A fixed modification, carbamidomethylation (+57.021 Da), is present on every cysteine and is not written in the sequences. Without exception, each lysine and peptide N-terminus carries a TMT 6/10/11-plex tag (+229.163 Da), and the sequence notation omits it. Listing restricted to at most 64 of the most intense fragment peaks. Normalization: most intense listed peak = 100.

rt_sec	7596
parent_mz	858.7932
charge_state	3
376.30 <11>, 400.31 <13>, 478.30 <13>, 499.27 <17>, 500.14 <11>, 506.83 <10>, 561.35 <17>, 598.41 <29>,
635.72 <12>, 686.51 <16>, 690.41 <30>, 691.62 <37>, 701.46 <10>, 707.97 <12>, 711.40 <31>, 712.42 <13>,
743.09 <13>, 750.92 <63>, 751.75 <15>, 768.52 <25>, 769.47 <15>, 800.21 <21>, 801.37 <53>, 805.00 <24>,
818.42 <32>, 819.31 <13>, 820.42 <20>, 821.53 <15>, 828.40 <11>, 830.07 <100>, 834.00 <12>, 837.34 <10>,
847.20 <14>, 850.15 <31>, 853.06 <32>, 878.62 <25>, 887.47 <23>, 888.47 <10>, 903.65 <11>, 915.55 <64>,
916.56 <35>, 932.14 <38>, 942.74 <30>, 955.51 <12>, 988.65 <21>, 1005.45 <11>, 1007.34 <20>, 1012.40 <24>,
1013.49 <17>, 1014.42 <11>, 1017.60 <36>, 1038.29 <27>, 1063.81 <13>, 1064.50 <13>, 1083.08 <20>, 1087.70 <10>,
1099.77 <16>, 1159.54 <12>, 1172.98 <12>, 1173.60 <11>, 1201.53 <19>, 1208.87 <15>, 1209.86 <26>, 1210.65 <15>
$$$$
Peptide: GLVVLGFPCNQFGHQENAK as its M+1 isotope
How sure: 85%
Not ruled out: something else, 15%
Modifications: only the fixed ones
Monoisotopic mass: 2572.3626 Da
Bonds covered: 15 of 18
From protein: Glutathione peroxidase 1 (GPX1, P07203)
Protein positions: 70-88
Measured neutral mass: 2573.358 Da (M+1 peak)
Order not shown by the fragments: G1-L2, P8-C9, N10-Q11
Assignments: 376.30 (y1) | 400.31 (b2) | 478.30 (y6++) | 499.27 (b3) | 506.83 (y7++ or b8++) | 561.35 (y3) | 598.41 (b4) | 690.41 (y4) | 701.46 (y10++) | 707.97 (b11++) | 711.40 (b5) | 712.42 (b5 isotope) | 768.52 (b6) | 769.47 (b6 isotope) | 801.37 (y5-NH3 or b13-H2O++) | 818.42 (y5) | 819.31 (y5 isotope) | 830.07 (y12++) | 878.62 (b14++) | 903.65 (y13++) | 915.55 (b7) | 916.56 (b7 isotope) | 932.14 (y14++) | 942.74 (b15++) | 955.51 (y6) | 988.65 (y15++) | 1012.40 (y7) | 1013.49 (y7 isotope) | 1038.29 (y16++) | 1064.50 (b17++) | 1087.70 (y17++) | 1099.77 (b18++) | 1159.54 (y8)

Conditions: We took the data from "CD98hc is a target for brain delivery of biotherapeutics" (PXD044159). The sample under study is from Homo sapiens. Digestion: trypsin. Peptides were fragmented with CID and the spectra were recorded on Orbitrap Fusion. Fragment tolerance: 0.5 m/z.